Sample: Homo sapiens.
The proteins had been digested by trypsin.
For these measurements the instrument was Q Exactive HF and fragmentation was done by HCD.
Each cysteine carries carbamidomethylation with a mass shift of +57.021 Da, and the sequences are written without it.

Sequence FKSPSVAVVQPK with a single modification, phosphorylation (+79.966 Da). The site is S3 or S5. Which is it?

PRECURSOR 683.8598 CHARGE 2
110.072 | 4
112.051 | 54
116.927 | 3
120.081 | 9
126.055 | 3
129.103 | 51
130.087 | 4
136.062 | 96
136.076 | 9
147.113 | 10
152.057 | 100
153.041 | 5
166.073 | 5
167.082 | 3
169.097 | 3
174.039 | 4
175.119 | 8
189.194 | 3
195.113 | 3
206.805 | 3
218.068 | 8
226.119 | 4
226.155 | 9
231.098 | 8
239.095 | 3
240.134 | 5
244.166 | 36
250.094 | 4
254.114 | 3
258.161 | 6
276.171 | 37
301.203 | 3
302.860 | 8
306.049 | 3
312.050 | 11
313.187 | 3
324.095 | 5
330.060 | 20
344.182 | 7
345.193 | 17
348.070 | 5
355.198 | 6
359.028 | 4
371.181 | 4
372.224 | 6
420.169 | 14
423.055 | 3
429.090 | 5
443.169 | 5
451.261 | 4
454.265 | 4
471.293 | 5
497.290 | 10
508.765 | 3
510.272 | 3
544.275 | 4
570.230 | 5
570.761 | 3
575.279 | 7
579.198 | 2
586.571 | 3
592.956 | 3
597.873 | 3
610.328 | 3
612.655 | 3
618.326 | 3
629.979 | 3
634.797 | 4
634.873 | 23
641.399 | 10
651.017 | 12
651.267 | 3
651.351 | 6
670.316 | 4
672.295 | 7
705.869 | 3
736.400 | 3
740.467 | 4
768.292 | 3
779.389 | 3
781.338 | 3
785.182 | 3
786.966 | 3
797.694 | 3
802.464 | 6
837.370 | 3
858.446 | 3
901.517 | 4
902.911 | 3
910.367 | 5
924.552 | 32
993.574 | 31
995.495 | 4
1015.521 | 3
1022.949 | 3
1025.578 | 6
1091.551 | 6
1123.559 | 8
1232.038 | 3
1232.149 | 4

Evidence: b3 at 443.169 and y9 at 924.552. Fits S3. Does not fit S5. With the modification at S3, the peptide reads FKS(ph)PSVAVVQPK.

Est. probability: 99%
Assignments:
y1-H2O	129.103
b2	276.171
y2	244.166
y9	924.552
y10-H3PO4	993.574
p-H3PO4²⁺	634.873
b3-H3PO4	345.193
y6	641.399
y10-H3PO4²⁺	497.290
y1	147.113
imm(F)	120.081
y2-H2O	226.155
b10	1123.559
y10	1091.551
y3-NH3	355.198
b2-H2O	258.161
y3	372.224
b10-H3PO4	1025.578
b3	443.169
y4	471.293
b9	995.495
y1-NH3	130.087
y7	740.467
y4-NH3	454.265
y11²⁺	610.328